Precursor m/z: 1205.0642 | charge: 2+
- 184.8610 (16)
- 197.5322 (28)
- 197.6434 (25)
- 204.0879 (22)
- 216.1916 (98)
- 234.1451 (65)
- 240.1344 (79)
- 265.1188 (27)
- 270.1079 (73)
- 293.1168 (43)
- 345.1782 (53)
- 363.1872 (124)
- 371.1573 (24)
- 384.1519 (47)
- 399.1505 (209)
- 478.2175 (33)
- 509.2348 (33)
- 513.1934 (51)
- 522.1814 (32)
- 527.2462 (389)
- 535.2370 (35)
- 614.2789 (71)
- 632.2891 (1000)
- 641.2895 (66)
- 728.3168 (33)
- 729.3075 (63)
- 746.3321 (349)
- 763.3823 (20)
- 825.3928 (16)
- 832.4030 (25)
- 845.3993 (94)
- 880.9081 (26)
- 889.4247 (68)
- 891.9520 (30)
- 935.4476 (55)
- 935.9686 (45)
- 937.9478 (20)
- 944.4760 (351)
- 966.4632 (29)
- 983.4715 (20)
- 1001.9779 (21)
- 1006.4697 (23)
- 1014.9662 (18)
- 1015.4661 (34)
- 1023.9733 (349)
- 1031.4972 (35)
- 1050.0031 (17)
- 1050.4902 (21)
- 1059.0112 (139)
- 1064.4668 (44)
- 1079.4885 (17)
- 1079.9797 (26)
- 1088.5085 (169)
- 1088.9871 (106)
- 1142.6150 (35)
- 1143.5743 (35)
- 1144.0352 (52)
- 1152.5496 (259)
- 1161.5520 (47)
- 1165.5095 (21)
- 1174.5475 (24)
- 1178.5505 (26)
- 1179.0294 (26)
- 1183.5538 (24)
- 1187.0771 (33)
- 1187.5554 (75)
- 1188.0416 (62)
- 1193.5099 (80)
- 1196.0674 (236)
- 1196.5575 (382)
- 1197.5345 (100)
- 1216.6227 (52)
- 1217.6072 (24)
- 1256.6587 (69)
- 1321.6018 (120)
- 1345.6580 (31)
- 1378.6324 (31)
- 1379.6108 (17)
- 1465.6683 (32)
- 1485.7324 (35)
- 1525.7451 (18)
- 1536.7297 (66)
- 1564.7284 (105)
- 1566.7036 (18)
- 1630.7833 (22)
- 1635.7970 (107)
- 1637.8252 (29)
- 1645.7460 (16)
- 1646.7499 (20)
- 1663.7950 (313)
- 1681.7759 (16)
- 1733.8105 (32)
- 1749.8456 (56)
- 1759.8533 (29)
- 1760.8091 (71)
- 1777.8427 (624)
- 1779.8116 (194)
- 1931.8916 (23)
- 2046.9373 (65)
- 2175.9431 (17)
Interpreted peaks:
234.15,y2
363.19,y3
478.22,y4
535.24,y5
632.29,y6
746.33,y7
845.40,y8
944.48,y9
1031.50,y10
1088.51,y11
1216.62,y12
1345.66,y13
1630.78,y15
1001.98,y19++
1059.01,y21++
293.12,b2
522.18,b5
1064.47,b10
1193.51,b11
1321.60,b12
1378.63,b13
1465.67,b14
1564.73,b15
1663.80,b16
832.40,b16++
1777.84,b17
889.42,b17++
937.95,b18++
1931.89,b19
966.46,b19++
2046.94,b20
1023.97,b20++
1152.55,b22++
345.18,y3-H2O
614.28,y6-H2O
728.32,y7-H2O
729.31,y7-NH3
935.97,y18-NH3++
1050.00,y21-H2O++
1050.49,y21-NH3++
1646.75,b16-NH3
1759.85,b17-H2O
1760.81,b17-NH3
880.91,b17-NH3++
1014.97,b20-H2O++
1015.47,b20-NH3++
1079.49,b21-H2O++
1079.98,b21-NH3++
1144.04,b22-NH3++
265.12,a2
1165.51,a11
1536.73,a15
1635.80,a16
1749.85,a17
1196.07,parent-H2O++
1196.56,parent-NH3++
270.11,int. PGD
384.15,int. NPGD
399.15,int. PGDE
527.25,int. PGDEK
Peptide candidates:
- YEGGDGTVREEKGSVVNPGDEKS - 99%
PTMs: none | Bond coverage: 17 of 22 | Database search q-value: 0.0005 | Source protein: Uncharacterized protein (HERILL_LOCUS137, A0A7R8YL45) | Precursor neutral mass: 2408.114 Da | Stretches of unproven order: Y1-E2, G6-V8, R9-E10

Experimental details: Material from Hermetia illucens was analysed. Conditions of this sample: material: whole larvae; time: fifth-instar larvae, 24 h after challenge; treatment: untreated control; extract: 8 M urea lysate, ultrafiltration filtrate (peptides). There was no protease digestion in this experiment. MS instrument: Q Exactive HF-X | fragmentation: HCD.